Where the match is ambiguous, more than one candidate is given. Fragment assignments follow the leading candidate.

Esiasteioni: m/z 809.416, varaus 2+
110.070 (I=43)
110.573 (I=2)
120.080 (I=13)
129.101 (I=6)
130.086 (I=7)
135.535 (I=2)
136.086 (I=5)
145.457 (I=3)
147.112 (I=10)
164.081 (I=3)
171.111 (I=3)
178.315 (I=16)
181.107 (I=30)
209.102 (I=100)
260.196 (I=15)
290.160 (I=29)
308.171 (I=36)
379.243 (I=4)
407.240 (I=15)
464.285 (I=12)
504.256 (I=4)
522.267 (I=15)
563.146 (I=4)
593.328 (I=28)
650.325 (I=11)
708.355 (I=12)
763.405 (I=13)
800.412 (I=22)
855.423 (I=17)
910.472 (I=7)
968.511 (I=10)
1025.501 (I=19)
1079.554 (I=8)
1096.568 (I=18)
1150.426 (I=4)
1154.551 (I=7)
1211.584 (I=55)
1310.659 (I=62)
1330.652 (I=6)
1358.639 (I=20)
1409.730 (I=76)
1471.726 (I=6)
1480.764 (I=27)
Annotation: [(147.11, "y1+ +K"), (260.20, "y2+ +L"), (464.29, "y4+ +GF"), (593.33, "y5+ +E"), (708.36, "y6+ +D"), (855.42, "y7+ +F"), (968.51, "y8+ +L"), (1096.57, "y9+ +Q"), (1310.66, "y11+ +VD"), (1409.73, "y12+ +V"), (1480.76, "y13+ +A"), (209.10, "b2+ +HA"), (308.17, "b3+ +V"), (407.24, "b4+ +V"), (522.27, "b5+ +D"), (650.33, "b6+ +Q"), (763.41, "b7+ +L"), (910.47, "b8+ +F"), (1025.50, "b9+ +D"), (1154.55, "b10+ +E"), (1358.64, "b12+ +GF"), (1471.73, "b13+ +L"), (129.10, "y1-H2O+"), (130.09, "y1-NH3+"), (290.16, "b3-H2O+"), (504.26, "b5-H2O+"), (181.11, "a2+"), (379.24, "a4+"), (800.41, "prec-H2O++"), (171.11, "int AV"), (110.07, "imm. H"), (120.08, "imm. F")]
Peptide candidates: {"HAVVDQLFDEGFLK": "99%"}
Calculated monoisotopic mass: 1616.8199 Da; Share of listed intensity explained: 86%; Backbone bonds with an ion: 12 of 13; Precursor neutral mass: 1616.817 Da

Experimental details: The study covers Yarrowia lipolytica and Rhodotorula toruloides. Enzyme: trypsin. Acquired with HCD fragmentation.